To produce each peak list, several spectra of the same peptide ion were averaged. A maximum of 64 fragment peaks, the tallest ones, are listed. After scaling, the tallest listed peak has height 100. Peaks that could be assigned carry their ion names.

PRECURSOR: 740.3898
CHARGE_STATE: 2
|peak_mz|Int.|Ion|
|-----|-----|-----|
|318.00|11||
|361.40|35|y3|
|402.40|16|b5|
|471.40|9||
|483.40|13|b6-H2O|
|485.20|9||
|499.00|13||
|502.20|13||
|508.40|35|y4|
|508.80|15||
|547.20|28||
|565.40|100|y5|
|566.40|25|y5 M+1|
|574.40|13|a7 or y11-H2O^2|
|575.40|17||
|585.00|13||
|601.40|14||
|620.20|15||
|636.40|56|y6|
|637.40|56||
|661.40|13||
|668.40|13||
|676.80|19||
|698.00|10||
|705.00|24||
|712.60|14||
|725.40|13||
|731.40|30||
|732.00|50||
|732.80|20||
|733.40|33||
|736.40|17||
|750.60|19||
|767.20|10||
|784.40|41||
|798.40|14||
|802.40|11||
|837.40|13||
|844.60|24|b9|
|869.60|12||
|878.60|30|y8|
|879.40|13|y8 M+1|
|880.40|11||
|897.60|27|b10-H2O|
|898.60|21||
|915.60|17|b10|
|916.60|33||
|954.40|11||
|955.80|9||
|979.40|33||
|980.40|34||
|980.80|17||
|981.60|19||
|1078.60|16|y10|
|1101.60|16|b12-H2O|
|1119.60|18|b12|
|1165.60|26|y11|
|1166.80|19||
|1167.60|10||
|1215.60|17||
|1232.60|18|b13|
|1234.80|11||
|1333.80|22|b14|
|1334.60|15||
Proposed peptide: SGGISVTELAGM[Oxidation]ITK 0.99
Formula: C62H110N16O23S
Calculated mass: 1478.7650 Da
Matched intensity: 38%
Cleavages seen: 9 of 14
Source protein: Desmoplakin-B (dspb, A0A8M9PQ61)
Position in protein: 1864-1878
Protein's organism: Danio rerio
Order not shown by the fragments: S1-I4, V6-T7, E8-L9

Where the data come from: Sampled organism(s): Danio rerio. Peptides were fragmented with CID. Fragment tolerance: 0.5 m/z.